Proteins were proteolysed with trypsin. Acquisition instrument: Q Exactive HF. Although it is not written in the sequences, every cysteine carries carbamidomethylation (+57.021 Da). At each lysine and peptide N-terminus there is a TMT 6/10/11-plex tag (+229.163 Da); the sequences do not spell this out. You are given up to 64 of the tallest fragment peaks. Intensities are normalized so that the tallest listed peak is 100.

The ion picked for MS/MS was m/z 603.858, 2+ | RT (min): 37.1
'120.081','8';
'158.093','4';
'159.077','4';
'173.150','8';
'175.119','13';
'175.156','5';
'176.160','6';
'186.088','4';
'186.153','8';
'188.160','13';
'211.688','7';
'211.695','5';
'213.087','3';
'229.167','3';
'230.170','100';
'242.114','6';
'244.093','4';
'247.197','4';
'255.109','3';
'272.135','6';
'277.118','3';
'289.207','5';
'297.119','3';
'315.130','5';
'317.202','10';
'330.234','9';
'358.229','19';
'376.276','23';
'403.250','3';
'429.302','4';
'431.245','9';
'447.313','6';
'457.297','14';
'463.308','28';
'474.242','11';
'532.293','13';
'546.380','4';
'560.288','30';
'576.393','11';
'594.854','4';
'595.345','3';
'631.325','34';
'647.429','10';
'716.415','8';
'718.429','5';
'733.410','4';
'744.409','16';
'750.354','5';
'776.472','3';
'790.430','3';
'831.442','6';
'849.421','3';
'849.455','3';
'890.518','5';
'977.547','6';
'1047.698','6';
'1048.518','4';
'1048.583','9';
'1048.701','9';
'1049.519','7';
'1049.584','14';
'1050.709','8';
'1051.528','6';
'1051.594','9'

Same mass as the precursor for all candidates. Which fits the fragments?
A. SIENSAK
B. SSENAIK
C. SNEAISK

Which one? C, SNEAISK. For the b and y ions, the match counts are 5 for A, 4 for B and 12 for C.

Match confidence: 99%
Fragment ions:
tag ion 230.17
a1 289.21
internal NEA-H2O 297.12
internal NEA 315.13
b1 317.20
y1 376.28
a2 403.25
b2 431.25
y2 463.31
a3 532.29
b3 560.29
y3 576.39
p-H2O++ 594.85
p-NH3++ 595.35
b4 631.33
y4 647.43
a5 716.42
b5 744.41
y5 776.47
b6 831.44
y6 890.52